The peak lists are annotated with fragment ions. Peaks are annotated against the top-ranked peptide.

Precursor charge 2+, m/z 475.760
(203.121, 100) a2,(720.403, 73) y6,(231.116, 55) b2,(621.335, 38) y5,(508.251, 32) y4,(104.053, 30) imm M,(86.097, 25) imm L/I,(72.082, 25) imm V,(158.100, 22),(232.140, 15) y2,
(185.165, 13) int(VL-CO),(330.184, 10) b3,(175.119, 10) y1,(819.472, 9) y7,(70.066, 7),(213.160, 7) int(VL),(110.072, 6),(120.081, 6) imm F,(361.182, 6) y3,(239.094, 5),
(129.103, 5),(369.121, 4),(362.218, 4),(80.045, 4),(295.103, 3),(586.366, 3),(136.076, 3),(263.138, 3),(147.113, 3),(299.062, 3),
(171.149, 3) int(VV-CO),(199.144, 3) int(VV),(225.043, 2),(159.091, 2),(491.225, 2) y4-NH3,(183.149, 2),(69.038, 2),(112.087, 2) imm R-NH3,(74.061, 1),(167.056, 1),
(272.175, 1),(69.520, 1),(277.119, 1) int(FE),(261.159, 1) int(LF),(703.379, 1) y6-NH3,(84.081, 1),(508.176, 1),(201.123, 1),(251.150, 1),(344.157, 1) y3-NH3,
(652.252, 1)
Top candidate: MVVLFEGR (confident, 99%)
PTMs: none
Chemical formula: C43H71N11O11S
Calculated mass: 949.5055 Da
Share of listed intensity explained: 83%
Cleavages seen: 7 of 7
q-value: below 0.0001
Protein: ADP/GDP-polyphosphate phosphotransferase (Pden_4500, A1BAM0)
Organism: Paracoccus denitrificans
Precursor neutral mass: 949.505 Da
Order not shown by the fragments: none

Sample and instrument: In terms of species, the sample is from Paracoccus denitrificans SD1. Sample conditions: material: cells. Enzyme used for proteolysis: trypsin. Fragment spectra were generated by HCD and measured on Orbitrap Exploris 480.